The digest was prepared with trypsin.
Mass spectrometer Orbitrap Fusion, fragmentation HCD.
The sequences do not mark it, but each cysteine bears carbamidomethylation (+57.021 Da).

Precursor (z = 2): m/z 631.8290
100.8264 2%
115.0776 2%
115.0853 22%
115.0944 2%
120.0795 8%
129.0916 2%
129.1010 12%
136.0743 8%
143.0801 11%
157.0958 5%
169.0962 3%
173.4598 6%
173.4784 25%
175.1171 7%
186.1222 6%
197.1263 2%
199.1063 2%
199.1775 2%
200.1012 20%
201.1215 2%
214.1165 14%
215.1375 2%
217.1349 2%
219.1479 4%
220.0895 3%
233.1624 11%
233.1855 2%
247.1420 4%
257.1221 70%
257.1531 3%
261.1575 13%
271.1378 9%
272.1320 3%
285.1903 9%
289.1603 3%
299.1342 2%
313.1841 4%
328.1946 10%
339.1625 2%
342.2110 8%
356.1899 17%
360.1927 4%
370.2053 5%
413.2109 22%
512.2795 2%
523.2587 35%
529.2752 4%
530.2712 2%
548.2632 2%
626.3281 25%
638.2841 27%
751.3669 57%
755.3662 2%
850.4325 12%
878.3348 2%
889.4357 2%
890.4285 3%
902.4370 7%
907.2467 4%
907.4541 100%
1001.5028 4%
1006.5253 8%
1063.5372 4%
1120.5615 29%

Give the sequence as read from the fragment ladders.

The precursor m/z of 631.8290 at charge 2+ translates to a neutral mass of 1261.643 Da.

y fragments, read from the C-terminus, starting with one water and one proton (19.018):
y1 175.1171: +156.0993 = R
y2 289.1603: +114.0432 = N
y3 360.1927: +71.0324 = A
y4 523.2587: +163.0660 = Y
y5 638.2841: +115.0254 = D
y6 751.3669: +113.0828 = L/I
y7 850.4325: +99.0656 = V
y8 907.4541: +57.0216 = G
y9 1006.5253: +99.0712 = V
y10 1063.5372: +57.0119 = G
y11 1120.5615: +57.0243 = G
Taking the last y ion from MH+ leaves 142.09 = possibly A + A

Beginning at a proton (1.007), read the b ions from the N-terminus:
b? 143.0801: +142.0728 = possibly A + A
b? 200.1012: +57.0211 = G
b? 257.1221: +57.0209 = G
b? 356.1899: +99.0678 = V
b? 413.2109: +57.0210 = G
b? 512.2795: +99.0686 = V

Together the steps give [142.0728 Da]GGVGVLDYANR, with each open stretch written as its mass. L is written for L/I.

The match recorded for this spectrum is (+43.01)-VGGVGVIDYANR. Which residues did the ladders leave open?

142.0728 Da is (+43.01)-V, whose residues add up to 142.074.
Its calculated mass is 1261.641 Da, and the precursor gives 1261.643.

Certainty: probable, 90%
Fragment ions:
* 115.0853 = a1
* 129.1010 = internal GV-CO
* 136.0743 = Imm-Y
* 143.0801 = b1
* 157.0958 = internal GV
* 175.1171 = y1
* 200.1012 = b2
* 214.1165 = internal GGV
* 257.1221 = b3
* 271.1378 = internal GGVG
* 272.1320 = y2-NH3
* 289.1603 = y2
* 313.1841 = internal GVGV
* 328.1946 = a4
* 356.1899 = b4
* 360.1927 = y3
* 413.2109 = b5
* 512.2795 = b6
* 523.2587 = y4
* 638.2841 = y5
* 751.3669 = y6
* 850.4325 = y7
* 889.4357 = y8-H2O
* 890.4285 = y8-NH3
* 907.4541 = y8
* 1006.5253 = y9
* 1063.5372 = y10
* 1120.5615 = y11